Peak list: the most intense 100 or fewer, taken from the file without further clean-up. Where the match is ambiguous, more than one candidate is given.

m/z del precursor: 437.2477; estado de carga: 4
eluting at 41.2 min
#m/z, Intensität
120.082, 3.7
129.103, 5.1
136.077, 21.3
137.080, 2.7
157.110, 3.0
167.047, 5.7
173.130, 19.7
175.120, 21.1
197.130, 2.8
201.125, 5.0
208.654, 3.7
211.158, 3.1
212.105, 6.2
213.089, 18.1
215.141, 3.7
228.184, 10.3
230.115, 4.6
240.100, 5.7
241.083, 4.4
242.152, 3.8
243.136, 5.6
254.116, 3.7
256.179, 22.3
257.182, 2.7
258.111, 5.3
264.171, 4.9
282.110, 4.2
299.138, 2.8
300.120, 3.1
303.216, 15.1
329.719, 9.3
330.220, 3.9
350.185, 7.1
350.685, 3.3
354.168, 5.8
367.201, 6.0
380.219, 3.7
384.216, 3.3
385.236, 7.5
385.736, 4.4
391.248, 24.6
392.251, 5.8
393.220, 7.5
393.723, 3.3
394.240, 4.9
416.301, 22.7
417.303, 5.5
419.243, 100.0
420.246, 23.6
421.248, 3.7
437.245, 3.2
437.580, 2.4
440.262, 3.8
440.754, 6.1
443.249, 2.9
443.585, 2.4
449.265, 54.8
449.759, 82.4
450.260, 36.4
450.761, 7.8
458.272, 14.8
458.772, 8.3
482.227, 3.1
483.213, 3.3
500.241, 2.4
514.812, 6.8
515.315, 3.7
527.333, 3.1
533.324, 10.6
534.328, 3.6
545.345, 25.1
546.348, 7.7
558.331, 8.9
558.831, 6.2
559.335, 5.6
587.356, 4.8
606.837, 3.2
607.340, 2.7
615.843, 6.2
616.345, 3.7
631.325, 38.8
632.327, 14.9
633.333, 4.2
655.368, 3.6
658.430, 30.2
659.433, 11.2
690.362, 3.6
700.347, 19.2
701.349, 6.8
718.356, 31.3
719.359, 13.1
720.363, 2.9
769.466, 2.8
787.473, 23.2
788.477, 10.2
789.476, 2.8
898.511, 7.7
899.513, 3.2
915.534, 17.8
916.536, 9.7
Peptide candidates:
* RVYPDSIQELEIKR - secure
Modified residues: none | Theoretical neutral mass: 1744.9472 Da | Bond coverage: 12 of 13 | From protein: PRAME family member 17 (PRAMEF17, Q5VTA0) | Organism: Homo sapiens | Neutral mass: 1744.962 Da
Fragment annotation: 120.082 = b2-NH3++, 136.077 = imm Y, 137.080 = imm Y 13C, 157.110 = y1-H2O+, 173.130 = internal SI-CO, 175.120 = y1+, 201.125 = internal SI, 208.654 = y3++, 213.089 = internal PD, 215.141 = internal EL-CO, 228.184 = a2+, 230.115 = internal QE-CO, 240.100 = internal QE-H2O, 242.152 = internal IQ, 243.136 = internal EL, 256.179 = b2+, 257.182 = b2+ 13C, 258.111 = internal QE, 264.171 = y4-H2O++, 282.110 = internal PDS-H2O, 300.120 = internal PDS, 303.216 = y2+, 329.719 = y5++, 330.220 = y5++ 13C, 385.236 = y6-H2O++, 385.736 = y6-H2O++ 13C, 391.248 = a3+, 392.251 = a3+ 13C, 394.240 = y6++, 416.301 = y3+, 417.303 = y3+ 13C, 419.243 = b3+, 420.246 = b3+ 13C, 421.248 = b3+ 13C2, 437.245 = precursor++++, 443.249 = y11+++, 443.585 = y11+++ 13C, 449.265 = y7-H2O++, 449.759 = y7-NH3++, 450.260 = y7-NH3++ 13C, 450.761 = y7-NH3++ 13C2, 458.272 = y7++, 458.772 = y7++ 13C, 500.241 = internal QELE, 514.812 = y8++, 515.315 = y8++ 13C, 527.333 = y4-H2O+, 545.345 = y4+, 546.348 = y4+ 13C, 558.331 = y9++, 558.831 = y9++ 13C, 559.335 = y9++ 13C2, 606.837 = y10-H2O++, 607.340 = y10-H2O++ 13C, 615.843 = y10++, 616.345 = y10++ 13C, 631.325 = b5+, 632.327 = b5+ 13C, 633.333 = b5+ 13C2, 655.368 = y11-H2O++, 658.430 = y5+, 659.433 = y5+ 13C, 690.362 = a6+, 700.347 = b6-H2O+, 701.349 = b6-H2O+ 13C, 718.356 = b6+, 719.359 = b6+ 13C, 720.363 = b6+ 13C2, 769.466 = y6-H2O+, 787.473 = y6+, 788.477 = y6+ 13C, 789.476 = y6+ 13C2, 898.511 = y7-NH3+, 899.513 = y7-NH3+ 13C, 915.534 = y7+, 916.536 = y7+ 13C

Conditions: Sample species: Homo sapiens. Proteolysis: trypsin. The spectra were recorded with HCD fragmentation.